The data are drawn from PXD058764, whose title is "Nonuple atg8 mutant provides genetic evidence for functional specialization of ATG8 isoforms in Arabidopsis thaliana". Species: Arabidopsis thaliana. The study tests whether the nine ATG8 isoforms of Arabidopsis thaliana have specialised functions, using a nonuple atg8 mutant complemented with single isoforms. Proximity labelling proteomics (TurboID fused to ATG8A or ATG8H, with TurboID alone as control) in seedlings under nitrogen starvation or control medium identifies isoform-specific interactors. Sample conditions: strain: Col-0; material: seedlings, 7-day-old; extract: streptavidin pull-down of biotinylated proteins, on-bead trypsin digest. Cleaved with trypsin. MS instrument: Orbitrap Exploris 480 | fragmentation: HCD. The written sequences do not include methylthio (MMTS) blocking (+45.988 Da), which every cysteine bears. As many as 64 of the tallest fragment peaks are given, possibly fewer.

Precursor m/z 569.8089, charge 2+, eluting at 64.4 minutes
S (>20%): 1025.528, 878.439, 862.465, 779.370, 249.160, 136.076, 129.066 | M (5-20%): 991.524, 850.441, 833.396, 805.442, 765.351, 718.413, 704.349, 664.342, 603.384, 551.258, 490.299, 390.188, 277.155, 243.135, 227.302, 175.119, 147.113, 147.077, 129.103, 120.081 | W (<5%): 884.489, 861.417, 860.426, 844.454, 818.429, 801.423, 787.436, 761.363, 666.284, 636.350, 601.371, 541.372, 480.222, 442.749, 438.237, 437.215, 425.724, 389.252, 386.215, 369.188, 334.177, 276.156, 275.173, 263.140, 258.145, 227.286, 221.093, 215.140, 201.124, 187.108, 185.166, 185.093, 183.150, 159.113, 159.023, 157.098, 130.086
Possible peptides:
1. IYGSDITTLR, probability 99%
PTMs: none; Elemental formula: C50H83N13O17; Calculated monoisotopic mass: 1137.6030 Da; Intensity explained: 55%; Backbone bonds with an ion: 8 of 9; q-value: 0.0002; Measured neutral mass: 1137.603 Da; Order taken from the database: T8-L9
Assignments: {"y_1 +R": 175.12, "y_3 +TL": 389.25, "y_4 +T": 490.30, "y_5 +I": 603.38, "y_6 +D": 718.41, "y_7 +S": 805.44, "y_8 +G": 862.47, "y_9 +Y": 1025.53, "b_2 +IY": 277.16, "b_3 +G": 334.18, "y_7-H2O": 787.44, "y_8-H2O": 844.45, "a_2": 249.16, "IT internal": 215.14, "YG internal": 221.09, "Y immonium": 136.08}